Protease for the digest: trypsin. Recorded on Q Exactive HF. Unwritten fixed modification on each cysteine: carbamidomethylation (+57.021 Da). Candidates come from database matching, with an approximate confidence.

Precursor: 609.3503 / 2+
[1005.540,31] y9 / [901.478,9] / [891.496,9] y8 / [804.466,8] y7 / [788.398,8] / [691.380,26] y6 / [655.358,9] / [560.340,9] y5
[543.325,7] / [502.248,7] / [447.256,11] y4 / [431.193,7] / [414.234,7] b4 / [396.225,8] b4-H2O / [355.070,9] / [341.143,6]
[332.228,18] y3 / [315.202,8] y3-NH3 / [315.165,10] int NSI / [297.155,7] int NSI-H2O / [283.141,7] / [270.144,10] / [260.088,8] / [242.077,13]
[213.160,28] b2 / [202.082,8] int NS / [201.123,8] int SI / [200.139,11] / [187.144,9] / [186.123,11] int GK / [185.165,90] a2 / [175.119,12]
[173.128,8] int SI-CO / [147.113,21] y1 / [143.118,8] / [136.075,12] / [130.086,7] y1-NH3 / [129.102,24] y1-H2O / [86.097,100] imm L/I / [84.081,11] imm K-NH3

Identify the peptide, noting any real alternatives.
LVNSIMLDGKK (99%)

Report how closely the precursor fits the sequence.
Since the calculated m/z is 609.3497, the error works out to +0.9 ppm.

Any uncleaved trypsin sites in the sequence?
1, namely after K10.

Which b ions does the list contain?
b2 and b4.

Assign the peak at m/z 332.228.
m/z 332.228 represents y3, namely the last 3 residues (GKK), charge 1+.